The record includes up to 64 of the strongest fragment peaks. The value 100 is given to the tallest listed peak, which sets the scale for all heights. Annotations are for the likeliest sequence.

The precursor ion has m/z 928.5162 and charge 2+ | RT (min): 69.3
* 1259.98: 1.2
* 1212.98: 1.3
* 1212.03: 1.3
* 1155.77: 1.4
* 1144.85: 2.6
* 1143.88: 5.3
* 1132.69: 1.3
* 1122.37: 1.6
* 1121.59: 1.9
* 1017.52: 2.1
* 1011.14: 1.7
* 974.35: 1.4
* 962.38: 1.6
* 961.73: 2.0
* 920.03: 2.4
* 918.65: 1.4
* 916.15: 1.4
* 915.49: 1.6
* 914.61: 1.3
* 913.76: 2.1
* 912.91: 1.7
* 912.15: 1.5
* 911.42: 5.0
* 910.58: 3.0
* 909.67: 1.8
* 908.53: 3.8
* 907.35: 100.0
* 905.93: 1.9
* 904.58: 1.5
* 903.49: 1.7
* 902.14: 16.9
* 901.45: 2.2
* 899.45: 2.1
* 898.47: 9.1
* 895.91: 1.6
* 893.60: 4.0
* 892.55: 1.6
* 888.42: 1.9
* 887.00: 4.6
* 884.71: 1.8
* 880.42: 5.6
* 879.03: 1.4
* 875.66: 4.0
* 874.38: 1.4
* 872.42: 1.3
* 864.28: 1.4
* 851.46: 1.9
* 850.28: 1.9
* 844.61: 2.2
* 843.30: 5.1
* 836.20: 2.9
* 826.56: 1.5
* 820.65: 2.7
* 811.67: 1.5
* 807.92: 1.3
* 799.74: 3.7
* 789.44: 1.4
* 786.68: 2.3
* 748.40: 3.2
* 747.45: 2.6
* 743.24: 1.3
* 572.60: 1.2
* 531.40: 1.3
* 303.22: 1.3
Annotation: 747.45 = y6 | 1017.52 = y8 | 901.45 = y7-NH3 | 910.58 = a8
Peptide: IQLELNQVK[Carbamyl]SEIDRK (unlikely); [Carbamyl]-IQLELNQVKSEIDRK (unlikely)
Measured neutral mass: 1855.018 Da

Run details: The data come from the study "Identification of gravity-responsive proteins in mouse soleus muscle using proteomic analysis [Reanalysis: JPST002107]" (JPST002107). Sample species: Mus musculus. Sample details: strain: C57BL/6J; material: soleus muscle; treatment: hindlimb unloading. The digest was prepared with trypsin. The peptides were measured on LTQ Orbitrap Elite. Expect fragment mass errors of up to 0.5 m/z.